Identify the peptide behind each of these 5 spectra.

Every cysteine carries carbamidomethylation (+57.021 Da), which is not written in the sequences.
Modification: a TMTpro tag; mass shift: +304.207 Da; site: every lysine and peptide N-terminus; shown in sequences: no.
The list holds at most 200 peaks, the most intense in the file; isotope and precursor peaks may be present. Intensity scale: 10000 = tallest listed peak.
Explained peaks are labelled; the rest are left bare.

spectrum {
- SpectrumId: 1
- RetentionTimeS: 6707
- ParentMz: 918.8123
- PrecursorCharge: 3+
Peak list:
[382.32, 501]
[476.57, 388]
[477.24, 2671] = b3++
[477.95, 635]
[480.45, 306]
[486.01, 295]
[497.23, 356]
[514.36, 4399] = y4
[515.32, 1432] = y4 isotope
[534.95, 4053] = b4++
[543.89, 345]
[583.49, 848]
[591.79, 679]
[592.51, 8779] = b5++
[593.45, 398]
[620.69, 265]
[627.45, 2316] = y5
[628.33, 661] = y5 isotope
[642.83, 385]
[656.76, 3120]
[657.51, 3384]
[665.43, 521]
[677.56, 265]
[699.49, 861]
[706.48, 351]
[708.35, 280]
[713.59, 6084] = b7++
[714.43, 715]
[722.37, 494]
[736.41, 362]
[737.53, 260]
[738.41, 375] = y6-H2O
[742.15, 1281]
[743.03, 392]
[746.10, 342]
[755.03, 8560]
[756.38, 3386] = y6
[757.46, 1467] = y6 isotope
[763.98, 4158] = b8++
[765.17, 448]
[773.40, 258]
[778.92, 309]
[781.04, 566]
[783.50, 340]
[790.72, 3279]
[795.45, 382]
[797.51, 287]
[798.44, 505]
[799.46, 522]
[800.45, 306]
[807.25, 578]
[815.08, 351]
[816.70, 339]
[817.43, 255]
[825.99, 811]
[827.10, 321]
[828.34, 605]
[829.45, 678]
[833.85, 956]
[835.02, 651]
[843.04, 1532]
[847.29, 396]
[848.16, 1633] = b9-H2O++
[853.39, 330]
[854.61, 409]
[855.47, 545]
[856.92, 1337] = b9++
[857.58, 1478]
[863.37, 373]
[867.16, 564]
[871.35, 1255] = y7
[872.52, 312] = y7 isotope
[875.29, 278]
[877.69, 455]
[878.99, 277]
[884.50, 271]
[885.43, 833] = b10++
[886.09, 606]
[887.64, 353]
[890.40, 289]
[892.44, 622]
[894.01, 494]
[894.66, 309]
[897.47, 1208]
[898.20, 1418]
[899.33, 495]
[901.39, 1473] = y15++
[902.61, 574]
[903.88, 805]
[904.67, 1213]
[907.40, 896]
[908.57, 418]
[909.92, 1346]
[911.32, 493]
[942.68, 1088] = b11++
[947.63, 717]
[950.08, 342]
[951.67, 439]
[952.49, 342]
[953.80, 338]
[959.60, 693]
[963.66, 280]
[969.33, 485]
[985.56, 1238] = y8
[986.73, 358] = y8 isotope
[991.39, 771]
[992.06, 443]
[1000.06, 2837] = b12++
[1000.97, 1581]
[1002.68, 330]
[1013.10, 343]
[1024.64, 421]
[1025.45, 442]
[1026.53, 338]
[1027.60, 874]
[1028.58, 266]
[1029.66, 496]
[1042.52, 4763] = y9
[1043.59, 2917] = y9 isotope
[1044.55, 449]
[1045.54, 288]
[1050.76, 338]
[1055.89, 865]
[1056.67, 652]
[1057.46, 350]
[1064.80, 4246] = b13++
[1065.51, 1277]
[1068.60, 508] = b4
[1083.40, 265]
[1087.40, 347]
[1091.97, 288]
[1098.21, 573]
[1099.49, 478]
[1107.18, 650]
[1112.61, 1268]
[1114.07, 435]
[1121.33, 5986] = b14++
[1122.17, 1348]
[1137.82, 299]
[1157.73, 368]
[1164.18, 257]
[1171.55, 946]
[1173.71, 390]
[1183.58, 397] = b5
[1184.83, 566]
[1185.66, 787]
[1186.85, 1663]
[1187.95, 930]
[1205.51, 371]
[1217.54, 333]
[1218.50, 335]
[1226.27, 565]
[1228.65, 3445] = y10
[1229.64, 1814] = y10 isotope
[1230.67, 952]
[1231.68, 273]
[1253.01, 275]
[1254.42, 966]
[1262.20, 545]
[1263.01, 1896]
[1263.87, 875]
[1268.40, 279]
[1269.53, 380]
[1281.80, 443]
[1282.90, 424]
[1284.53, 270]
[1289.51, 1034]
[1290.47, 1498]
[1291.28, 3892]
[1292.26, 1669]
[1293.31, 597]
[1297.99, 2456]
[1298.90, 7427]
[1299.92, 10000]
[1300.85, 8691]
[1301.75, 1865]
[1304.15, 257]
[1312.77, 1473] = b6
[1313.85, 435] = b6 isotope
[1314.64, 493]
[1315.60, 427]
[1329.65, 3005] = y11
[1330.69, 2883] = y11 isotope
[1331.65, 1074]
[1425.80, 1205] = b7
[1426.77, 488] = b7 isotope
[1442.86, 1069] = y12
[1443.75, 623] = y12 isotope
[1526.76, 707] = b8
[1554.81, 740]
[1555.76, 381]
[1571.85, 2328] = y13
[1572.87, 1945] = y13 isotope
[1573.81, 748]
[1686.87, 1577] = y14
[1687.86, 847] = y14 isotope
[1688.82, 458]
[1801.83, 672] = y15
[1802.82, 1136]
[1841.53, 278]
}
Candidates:
1. KTDDDEITWGNDELPIER (prob. 99%)

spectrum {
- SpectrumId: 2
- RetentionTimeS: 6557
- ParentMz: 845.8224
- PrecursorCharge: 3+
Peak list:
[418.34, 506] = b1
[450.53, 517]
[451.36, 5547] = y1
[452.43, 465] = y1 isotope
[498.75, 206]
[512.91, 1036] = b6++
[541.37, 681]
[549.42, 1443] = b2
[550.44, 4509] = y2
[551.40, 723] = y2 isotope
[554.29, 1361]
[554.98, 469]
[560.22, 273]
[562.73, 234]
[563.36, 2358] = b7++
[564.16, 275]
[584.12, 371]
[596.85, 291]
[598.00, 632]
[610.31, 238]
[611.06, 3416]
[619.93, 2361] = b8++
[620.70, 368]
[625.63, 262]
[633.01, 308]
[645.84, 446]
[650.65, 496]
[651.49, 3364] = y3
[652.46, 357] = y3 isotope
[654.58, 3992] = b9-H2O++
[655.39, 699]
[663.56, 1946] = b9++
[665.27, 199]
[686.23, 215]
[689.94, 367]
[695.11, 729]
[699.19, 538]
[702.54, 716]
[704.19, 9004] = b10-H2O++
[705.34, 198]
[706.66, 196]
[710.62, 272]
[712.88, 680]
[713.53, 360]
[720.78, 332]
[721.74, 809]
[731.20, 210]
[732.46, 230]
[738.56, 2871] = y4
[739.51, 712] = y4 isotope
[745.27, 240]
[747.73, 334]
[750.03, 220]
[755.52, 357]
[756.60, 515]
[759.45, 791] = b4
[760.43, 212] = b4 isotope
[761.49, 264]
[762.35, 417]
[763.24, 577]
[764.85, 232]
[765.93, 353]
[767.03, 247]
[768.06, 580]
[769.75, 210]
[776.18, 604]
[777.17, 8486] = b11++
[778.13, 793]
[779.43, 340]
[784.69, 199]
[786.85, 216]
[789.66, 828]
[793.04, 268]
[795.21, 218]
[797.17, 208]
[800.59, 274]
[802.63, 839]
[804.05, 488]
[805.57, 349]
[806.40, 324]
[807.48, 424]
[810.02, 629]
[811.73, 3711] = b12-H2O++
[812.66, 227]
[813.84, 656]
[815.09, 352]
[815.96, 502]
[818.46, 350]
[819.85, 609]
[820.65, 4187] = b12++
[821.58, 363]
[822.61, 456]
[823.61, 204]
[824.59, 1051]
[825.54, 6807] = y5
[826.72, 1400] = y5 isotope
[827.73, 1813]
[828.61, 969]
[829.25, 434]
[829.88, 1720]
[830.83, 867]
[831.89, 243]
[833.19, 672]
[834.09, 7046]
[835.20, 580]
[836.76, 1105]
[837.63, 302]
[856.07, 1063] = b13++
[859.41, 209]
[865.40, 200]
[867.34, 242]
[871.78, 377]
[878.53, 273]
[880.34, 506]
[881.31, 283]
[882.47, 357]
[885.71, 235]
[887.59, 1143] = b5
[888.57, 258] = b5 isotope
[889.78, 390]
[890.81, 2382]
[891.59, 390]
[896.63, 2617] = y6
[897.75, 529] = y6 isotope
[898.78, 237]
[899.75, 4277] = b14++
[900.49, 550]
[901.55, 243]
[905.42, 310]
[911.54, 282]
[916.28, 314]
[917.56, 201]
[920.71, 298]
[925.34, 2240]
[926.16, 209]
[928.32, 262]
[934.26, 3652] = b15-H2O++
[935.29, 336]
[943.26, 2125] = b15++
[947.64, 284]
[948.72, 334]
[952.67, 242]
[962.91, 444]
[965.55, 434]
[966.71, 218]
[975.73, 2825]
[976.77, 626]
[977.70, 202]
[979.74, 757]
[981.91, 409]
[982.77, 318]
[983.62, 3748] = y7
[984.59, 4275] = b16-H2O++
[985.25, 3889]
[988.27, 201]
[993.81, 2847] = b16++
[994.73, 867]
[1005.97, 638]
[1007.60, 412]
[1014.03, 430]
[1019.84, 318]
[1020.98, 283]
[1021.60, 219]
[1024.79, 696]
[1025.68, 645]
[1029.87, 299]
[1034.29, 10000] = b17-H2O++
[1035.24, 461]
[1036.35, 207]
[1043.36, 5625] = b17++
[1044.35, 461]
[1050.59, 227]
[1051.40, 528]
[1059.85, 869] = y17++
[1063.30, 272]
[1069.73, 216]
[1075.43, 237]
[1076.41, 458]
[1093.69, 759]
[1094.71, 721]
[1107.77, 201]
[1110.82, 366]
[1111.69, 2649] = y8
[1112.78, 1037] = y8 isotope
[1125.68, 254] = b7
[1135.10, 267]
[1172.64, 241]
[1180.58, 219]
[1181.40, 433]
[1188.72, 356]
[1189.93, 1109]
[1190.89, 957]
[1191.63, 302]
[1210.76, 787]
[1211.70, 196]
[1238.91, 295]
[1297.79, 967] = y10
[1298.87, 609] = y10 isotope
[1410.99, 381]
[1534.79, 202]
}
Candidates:
1. IMPIQHTLSVQSASSTVK (prob. 99%)

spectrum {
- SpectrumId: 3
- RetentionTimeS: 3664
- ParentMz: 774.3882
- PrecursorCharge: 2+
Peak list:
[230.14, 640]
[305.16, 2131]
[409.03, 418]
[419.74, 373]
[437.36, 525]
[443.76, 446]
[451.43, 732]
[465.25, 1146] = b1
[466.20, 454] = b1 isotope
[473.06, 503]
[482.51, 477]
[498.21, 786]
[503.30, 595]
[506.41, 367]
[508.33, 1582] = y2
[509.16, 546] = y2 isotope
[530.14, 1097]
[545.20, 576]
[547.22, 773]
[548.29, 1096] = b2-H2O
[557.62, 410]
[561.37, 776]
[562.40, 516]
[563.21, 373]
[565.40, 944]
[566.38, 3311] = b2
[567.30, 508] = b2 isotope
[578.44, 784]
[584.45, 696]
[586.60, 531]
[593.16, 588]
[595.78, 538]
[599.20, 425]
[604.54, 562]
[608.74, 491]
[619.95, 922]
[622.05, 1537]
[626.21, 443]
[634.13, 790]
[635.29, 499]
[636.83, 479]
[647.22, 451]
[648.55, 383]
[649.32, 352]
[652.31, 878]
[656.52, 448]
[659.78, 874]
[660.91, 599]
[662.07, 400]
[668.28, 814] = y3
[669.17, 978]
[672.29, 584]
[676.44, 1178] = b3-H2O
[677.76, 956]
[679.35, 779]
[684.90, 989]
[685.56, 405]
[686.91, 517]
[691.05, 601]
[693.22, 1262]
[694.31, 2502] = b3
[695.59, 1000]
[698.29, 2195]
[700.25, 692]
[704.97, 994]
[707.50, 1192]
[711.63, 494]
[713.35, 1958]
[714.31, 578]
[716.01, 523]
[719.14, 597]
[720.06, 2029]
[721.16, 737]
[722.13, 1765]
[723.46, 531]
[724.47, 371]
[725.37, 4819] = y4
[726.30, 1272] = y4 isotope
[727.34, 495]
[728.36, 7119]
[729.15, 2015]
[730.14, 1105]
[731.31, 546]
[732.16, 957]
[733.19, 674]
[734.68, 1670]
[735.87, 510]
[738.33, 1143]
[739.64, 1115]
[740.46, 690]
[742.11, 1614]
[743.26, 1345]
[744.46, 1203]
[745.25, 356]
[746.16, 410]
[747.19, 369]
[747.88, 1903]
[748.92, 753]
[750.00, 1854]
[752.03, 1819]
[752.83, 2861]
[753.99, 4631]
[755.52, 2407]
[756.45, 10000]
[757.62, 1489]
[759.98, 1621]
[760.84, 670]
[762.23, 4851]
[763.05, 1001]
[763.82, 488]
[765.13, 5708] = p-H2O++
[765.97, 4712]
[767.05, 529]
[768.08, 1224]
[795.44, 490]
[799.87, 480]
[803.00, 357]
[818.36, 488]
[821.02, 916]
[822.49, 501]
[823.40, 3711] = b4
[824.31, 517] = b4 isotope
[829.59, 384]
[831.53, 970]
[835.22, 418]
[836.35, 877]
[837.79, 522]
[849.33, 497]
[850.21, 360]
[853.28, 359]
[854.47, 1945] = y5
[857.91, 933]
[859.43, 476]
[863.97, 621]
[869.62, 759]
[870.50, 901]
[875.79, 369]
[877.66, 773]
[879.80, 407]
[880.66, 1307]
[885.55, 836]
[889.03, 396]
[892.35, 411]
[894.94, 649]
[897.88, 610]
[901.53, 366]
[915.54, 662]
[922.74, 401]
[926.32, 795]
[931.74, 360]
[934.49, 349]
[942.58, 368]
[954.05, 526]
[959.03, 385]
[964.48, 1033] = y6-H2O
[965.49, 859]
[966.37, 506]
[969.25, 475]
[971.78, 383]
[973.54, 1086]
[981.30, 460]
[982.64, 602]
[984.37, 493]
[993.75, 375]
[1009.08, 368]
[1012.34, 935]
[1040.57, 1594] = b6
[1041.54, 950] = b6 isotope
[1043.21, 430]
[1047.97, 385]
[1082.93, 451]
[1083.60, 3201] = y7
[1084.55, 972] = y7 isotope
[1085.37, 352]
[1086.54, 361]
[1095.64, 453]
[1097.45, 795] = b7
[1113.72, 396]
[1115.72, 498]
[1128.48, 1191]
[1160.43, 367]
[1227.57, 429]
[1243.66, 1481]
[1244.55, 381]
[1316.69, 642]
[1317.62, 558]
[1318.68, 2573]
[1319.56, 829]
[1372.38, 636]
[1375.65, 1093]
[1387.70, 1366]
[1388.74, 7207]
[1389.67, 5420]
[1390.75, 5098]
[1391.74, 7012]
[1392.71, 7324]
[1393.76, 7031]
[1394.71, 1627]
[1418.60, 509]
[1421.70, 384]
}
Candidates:
1. CTQEGCGK (prob. 99%)

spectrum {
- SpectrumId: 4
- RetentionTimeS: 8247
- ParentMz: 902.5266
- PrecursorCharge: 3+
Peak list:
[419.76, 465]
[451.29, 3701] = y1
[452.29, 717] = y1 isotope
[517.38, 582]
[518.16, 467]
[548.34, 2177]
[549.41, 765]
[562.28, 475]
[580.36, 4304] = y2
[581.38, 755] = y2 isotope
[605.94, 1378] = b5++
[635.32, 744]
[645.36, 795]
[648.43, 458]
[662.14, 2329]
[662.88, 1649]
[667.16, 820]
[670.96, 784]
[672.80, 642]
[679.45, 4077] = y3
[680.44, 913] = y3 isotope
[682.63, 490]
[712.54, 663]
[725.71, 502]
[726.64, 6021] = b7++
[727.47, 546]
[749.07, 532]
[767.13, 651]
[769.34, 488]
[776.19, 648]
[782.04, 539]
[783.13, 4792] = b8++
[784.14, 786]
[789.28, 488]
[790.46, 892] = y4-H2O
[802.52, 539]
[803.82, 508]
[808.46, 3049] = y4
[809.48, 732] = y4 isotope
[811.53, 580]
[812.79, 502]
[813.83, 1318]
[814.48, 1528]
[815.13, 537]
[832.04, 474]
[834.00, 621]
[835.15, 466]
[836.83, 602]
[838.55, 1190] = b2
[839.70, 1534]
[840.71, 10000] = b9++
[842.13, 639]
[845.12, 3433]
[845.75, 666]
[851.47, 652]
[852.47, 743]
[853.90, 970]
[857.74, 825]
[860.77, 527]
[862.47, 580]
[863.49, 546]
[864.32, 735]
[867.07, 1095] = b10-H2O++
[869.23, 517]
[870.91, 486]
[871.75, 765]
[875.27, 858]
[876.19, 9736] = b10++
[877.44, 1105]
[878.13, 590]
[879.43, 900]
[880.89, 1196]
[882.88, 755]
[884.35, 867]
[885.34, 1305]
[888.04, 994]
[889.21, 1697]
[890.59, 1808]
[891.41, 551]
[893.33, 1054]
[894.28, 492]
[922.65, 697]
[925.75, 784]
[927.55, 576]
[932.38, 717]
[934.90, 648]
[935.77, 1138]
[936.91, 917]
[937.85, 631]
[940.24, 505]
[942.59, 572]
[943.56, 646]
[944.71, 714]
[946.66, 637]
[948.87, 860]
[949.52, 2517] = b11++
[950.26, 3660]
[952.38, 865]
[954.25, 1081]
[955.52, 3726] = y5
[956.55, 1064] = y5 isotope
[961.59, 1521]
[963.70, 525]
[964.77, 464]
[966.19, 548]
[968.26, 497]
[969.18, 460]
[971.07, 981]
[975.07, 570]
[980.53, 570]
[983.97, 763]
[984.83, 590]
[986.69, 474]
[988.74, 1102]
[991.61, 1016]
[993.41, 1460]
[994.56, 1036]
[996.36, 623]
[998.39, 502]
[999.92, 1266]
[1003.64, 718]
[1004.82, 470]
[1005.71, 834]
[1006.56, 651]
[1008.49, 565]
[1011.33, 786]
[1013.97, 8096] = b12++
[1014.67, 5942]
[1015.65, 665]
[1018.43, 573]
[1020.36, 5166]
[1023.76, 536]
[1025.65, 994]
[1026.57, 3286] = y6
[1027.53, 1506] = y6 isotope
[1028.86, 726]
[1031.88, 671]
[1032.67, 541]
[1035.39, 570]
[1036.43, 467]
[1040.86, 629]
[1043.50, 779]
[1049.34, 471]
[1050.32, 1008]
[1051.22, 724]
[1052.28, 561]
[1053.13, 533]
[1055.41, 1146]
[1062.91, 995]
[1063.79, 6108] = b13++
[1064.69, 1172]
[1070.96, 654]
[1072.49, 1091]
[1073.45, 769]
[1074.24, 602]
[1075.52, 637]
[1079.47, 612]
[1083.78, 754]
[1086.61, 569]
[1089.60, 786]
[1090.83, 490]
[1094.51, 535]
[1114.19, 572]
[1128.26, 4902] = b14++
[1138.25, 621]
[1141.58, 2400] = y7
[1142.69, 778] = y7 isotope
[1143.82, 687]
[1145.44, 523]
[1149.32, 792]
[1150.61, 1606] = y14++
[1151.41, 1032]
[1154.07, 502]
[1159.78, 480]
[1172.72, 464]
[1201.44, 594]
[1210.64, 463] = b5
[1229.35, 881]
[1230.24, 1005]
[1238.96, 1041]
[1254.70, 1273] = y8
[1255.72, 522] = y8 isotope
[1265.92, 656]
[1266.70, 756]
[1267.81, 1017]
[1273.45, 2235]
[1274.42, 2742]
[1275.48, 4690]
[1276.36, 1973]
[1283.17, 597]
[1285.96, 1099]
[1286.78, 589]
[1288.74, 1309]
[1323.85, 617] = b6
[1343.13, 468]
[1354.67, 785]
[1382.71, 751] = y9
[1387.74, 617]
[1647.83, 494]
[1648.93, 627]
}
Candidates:
1. TKPFQLQLDAFEVEK (prob. 99%)

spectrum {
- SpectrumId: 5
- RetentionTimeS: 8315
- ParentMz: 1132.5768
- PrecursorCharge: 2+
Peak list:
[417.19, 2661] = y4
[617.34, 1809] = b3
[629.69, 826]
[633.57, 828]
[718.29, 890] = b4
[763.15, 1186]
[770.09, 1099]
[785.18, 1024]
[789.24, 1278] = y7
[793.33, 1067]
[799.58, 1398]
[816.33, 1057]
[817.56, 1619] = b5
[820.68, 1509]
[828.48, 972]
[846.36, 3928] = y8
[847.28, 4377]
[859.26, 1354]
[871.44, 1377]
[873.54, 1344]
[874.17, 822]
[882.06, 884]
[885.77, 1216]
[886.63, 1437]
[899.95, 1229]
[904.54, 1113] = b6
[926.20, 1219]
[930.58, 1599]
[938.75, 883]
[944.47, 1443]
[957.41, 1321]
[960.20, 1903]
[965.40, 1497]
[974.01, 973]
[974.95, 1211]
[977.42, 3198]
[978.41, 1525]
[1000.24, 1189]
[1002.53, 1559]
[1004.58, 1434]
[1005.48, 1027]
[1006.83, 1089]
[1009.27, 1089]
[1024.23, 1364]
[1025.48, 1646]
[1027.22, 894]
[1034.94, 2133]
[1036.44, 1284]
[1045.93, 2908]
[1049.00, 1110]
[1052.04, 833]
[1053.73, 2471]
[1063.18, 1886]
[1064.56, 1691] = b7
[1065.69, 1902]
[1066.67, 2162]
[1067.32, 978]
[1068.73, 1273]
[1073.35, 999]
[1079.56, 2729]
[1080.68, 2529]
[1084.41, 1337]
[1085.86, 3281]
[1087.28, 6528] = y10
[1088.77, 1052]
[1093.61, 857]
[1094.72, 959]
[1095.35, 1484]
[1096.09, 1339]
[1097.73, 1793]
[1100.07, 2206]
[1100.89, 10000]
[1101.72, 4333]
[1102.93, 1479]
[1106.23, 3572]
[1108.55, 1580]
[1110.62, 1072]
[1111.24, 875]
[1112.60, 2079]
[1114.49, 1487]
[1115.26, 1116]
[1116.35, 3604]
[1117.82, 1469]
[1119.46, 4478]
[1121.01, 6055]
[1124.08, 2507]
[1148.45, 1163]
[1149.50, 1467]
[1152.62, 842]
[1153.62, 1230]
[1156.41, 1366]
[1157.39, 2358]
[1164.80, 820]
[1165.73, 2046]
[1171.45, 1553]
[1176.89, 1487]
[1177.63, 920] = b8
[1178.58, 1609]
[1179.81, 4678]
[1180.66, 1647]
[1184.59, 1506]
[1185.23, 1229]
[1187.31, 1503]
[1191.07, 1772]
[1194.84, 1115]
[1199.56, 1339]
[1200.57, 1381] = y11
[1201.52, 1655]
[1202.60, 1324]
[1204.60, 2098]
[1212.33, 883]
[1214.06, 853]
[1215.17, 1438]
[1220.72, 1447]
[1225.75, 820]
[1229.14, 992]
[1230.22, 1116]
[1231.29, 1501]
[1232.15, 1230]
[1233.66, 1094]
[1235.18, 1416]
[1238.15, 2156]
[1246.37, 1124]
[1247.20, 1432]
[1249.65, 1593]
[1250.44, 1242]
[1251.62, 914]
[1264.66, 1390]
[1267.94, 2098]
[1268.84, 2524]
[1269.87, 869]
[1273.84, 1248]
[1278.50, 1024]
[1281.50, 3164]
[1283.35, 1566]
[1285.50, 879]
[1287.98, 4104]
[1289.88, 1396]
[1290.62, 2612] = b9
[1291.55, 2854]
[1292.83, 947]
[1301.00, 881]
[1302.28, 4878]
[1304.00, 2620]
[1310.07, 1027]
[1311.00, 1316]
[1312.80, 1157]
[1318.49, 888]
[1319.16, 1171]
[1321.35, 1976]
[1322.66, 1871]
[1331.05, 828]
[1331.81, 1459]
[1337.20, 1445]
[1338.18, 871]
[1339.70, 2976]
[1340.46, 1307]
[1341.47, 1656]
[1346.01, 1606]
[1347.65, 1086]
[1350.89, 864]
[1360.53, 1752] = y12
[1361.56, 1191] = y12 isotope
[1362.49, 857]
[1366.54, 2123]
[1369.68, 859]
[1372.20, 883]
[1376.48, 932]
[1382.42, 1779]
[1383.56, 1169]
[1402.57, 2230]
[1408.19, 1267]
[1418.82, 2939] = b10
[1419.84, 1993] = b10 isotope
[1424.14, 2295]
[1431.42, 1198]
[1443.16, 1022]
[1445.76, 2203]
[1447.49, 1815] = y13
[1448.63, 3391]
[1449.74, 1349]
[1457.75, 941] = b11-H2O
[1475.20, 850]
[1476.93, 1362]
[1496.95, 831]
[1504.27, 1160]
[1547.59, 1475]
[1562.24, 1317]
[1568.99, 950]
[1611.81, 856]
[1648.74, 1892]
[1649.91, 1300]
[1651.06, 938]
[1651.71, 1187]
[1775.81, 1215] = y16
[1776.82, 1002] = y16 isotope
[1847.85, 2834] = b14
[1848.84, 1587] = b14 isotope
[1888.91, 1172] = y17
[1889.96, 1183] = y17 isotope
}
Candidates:
1. AIQTVSCLLQGPCDAGNR (prob. 90%)

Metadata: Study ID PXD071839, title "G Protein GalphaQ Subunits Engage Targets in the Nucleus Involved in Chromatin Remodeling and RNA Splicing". Organism(s): Homo sapiens. Proteolysis: trypsin. Data were collected with CID fragmentation on Orbitrap Fusion. The fragment scans are low resolution (about ±0.5 m/z).